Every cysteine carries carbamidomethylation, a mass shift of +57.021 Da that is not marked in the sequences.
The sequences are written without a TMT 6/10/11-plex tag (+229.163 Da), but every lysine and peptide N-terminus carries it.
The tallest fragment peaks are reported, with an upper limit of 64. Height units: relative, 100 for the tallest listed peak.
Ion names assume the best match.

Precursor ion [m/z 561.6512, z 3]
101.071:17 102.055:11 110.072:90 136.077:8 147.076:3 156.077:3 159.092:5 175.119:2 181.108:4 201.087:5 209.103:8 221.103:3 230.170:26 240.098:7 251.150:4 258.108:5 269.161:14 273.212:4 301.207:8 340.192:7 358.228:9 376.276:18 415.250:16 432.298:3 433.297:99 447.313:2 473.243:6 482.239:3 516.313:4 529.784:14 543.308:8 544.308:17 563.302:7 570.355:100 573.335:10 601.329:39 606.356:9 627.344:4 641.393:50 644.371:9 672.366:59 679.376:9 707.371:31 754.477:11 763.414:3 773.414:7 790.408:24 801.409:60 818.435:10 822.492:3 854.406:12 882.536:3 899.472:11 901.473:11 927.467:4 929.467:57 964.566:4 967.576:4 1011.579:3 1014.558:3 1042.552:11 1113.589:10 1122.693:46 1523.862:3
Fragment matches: 101.07 (immonium Q), 102.06 (immonium E), 110.07 (immonium H), 159.09 (immonium W), 181.11 (internal-AH-CO), 201.09 (internal-AE), 209.10 (internal-AH), 230.17 (cleaved tag), 240.10 (internal-EQ-H2O), 258.11 (internal-EQ), 273.21 (a1+), 301.21 (b1+), 376.28 (y1+), 415.25 (b2+), 433.30 (y2+), 570.36 (y3+), 573.34 (a3+), 601.33 (b3+), 641.39 (y4+), 644.37 (a4+), 672.37 (b4+), 754.48 (y5+), 773.41 (a5+), 801.41 (b5+), 882.54 (y6+), 901.47 (a6+), 929.47 (b6+), 1011.58 (y7+), 1014.56 (a7+), 1042.55 (b7+), 1113.59 (b8+)
Call: ANWAEQIAHGK 0.99
PTMs: only the fixed ones | Molecular formula: C70[13C]8H121N19[15N]2O20 | Monoisotopic mass: 1681.9306 Da | Precursor neutral mass: 1681.932 Da

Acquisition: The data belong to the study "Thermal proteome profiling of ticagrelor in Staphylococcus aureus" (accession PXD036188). The sample was obtained from Staphylococcus aureus. Experimental condition: tmt mix: ticagrelor doses and temperatures (2D thermal proteome profiling). Proteins were cut into peptides with trypsin. Acquired on Q Exactive.